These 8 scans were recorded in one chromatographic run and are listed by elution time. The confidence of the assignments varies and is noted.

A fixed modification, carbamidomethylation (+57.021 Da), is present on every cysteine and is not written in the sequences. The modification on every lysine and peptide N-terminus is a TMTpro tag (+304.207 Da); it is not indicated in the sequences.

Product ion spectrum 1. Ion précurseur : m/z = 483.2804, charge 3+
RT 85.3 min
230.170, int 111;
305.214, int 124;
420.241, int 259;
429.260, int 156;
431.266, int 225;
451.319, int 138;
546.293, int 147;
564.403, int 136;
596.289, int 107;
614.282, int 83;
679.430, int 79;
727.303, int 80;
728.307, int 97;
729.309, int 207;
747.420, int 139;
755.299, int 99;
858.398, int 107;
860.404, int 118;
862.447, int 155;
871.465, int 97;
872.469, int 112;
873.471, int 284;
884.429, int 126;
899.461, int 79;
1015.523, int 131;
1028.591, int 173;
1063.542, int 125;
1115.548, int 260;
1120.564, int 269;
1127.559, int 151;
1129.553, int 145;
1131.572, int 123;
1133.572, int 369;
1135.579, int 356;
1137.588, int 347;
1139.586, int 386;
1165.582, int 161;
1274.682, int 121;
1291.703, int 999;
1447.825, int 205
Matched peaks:
y(1) 451.319
y(2) 564.403
y(6) 1028.591
b(1) 420.241
b(4) 747.420
b(5) 884.429
parent 1447.825
whole tag 305.214
Peptide call: DLVDDLK and a sodium ion in place of a proton (+21.982 Da), position not fixed by the fragments - 40%; alternatively other - 60%

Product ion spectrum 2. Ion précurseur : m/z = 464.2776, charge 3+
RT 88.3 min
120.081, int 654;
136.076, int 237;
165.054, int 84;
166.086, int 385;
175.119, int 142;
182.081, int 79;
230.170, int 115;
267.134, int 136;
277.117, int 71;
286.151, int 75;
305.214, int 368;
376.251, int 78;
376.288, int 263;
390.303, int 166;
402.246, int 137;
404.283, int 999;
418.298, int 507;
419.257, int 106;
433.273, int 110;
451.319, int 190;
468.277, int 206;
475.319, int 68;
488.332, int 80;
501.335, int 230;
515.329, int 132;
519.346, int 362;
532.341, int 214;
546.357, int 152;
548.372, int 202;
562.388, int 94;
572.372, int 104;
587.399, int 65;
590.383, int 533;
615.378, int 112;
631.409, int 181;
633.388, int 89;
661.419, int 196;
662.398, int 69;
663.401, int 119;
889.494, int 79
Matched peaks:
y(1) 175.119
y(3) 402.246
y(4) 515.329
y(5) 662.398
b(1) 404.283
b(2) 501.335
y(2)-NH3 286.151
a(1) 376.288
imm. F 120.081
whole tag 305.214
y(5) M+1 663.401
Peptide call: VPPEFLVQR picked at isotope +2 - 90%

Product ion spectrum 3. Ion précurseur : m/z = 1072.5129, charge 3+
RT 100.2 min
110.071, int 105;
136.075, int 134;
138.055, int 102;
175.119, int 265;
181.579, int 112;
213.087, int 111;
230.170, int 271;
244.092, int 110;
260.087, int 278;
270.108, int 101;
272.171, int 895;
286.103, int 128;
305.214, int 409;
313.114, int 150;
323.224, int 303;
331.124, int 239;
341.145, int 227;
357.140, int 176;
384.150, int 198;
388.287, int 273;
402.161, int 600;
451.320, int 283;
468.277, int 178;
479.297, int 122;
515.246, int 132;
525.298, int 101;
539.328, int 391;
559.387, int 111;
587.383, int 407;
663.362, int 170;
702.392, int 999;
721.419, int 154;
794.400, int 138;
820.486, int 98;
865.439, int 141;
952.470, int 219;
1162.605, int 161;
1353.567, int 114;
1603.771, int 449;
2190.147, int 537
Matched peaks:
y(1) 175.119
y(2) 272.171
b(4) 663.362
b(5) 794.400
b(6) 865.439
b(7) 952.470
b(9) 1162.605
whole tag 305.214
Peptide call: EGTAMASPLPQDMEEELAPVGSEPGDPR picked at isotope +1 - 90%

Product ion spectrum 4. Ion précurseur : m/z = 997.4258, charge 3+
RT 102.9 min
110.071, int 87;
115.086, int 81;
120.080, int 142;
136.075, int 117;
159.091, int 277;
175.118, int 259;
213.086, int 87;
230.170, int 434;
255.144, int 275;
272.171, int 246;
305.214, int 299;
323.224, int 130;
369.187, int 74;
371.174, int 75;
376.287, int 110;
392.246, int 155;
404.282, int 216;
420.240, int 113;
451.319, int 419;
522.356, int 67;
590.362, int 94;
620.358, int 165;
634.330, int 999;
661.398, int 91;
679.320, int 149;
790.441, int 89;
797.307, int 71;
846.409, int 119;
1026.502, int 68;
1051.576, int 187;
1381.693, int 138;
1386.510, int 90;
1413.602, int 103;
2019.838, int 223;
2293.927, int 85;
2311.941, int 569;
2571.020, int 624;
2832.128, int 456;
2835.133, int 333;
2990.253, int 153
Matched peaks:
y(1) 175.118
y(2) 272.171
y(5) 634.330
y(17) 2019.838
y(19) 2311.941
y(22) 2571.020
b(1) 420.240
b(4) 679.320
y(2)-NH3 255.144
y(3)-NH3 369.187
y(13)-NH3 1413.602
y(19)-H2O 2293.927
a(1) 392.246
parent 2990.253
imm. F 120.080
imm. Y 136.075
imm. W 159.091
whole tag 305.214
Peptide call: DGSDYEGWCWPGSASYPDFTNPR plus a sodium ion in place of a proton (+21.982 Da), site not determined - 40%; alternatively other - 60%

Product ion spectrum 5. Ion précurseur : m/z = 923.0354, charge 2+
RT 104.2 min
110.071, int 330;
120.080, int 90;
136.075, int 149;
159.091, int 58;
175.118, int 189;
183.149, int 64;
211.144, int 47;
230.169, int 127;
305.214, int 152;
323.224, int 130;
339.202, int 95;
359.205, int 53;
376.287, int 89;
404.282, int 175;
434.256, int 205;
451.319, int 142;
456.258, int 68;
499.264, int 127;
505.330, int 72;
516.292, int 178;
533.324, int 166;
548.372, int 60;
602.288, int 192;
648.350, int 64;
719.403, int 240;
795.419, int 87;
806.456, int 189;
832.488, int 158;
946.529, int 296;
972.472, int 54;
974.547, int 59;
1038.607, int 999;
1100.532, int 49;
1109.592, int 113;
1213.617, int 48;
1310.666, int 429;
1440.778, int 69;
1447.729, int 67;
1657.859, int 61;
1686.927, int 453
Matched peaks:
y(1) 175.118
y(4) 516.292
y(9) 1038.607
y(13) 1440.778
b(1) 404.282
b(2) 505.330
b(5) 806.456
b(7) 974.547
y(4)-NH3 499.264
a(1) 376.287
internal-QIP 339.202
imm. F 120.080
whole tag 305.214
Peptide call: VTVSDPALQIPPFR picked at isotope +1 - 90%

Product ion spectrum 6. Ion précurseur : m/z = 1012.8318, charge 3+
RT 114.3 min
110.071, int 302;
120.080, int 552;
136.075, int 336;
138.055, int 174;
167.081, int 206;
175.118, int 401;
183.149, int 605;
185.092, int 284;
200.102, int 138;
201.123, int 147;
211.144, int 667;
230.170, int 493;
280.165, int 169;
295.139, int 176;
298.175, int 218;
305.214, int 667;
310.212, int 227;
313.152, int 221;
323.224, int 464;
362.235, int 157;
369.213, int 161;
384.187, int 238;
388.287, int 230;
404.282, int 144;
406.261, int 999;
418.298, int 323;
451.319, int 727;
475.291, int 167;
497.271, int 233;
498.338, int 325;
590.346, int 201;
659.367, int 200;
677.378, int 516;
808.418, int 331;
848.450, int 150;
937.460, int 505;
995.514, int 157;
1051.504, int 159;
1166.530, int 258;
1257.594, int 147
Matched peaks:
y(4) 475.291
b(1) 406.261
b(3) 590.346
b(4) 677.378
b(5) 808.418
b(6) 937.460
b(7) 1051.504
b(8) 1166.530
b(4)-H2O 659.367
internal-PSL-H2O 280.165
internal-PSQ-H2O 295.139
internal-PSL 298.175
internal-PLV 310.212
internal-PSQ 313.152
internal-APSL 369.213
internal-PSQA 384.187
internal-PSLAQ 497.271
imm. F 120.080
whole tag 305.214
Peptide call: TPSSMENDSSNLDPSQAPSLAQPLVF - 90%

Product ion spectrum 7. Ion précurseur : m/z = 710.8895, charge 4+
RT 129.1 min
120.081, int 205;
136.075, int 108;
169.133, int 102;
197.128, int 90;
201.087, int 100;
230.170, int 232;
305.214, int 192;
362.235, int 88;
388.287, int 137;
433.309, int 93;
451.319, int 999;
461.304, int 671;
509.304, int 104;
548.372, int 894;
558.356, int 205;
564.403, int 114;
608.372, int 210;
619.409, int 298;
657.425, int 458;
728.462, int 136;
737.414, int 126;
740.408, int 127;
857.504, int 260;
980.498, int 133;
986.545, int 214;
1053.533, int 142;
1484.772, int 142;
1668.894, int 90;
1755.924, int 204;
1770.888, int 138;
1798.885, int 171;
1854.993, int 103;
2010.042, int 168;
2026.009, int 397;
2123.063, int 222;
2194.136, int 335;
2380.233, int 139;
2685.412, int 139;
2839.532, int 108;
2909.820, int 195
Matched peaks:
y(1) 451.319
y(2) 548.372
y(3) 619.409
y(11) 1484.772
y(13) 1668.894
y(14) 1755.924
y(15) 1854.993
y(20) 2380.233
b(1) 362.235
b(2) 461.304
b(3) 558.356
b(4) 657.425
b(5) 728.462
b(6) 857.504
b(7) 986.545
b(15) 1798.885
b(17) 2026.009
b(18) 2123.063
a(2) 433.309
a(15) 1770.888
internal-VP-CO 169.133
internal-VP 197.128
internal-AE 201.087
imm. F 120.081
whole tag 305.214
Peptide call: GVPVAEEVSALFAGELNPVAPK and a calcium ion in place of two protons (+37.947 Da), position not fixed by the fragments - 90%

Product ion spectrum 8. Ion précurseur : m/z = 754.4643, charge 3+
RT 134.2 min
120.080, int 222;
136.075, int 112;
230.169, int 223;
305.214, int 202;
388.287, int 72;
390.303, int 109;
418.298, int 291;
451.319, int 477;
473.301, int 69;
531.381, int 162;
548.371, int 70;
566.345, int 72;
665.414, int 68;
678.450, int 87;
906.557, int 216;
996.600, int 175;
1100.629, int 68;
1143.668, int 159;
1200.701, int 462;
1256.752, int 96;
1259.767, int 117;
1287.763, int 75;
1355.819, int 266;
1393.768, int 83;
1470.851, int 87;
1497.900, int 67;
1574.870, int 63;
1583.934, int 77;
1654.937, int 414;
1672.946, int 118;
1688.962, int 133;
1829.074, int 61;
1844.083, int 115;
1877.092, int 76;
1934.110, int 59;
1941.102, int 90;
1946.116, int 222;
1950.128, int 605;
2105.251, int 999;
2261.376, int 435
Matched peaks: none
Peptide call: no confident match

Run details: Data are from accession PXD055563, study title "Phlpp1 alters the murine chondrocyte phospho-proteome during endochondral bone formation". Organism(s): Mus musculus. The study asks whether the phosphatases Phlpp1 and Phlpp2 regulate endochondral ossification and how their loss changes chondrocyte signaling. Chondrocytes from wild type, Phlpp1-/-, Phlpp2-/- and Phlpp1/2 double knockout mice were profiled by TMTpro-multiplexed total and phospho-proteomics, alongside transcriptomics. Sample details: material: chondrocytes; extract: total protein (unenriched); fraction: 09. The peptides come from proteins digested with trypsin. Recorded on Orbitrap Fusion Lumos.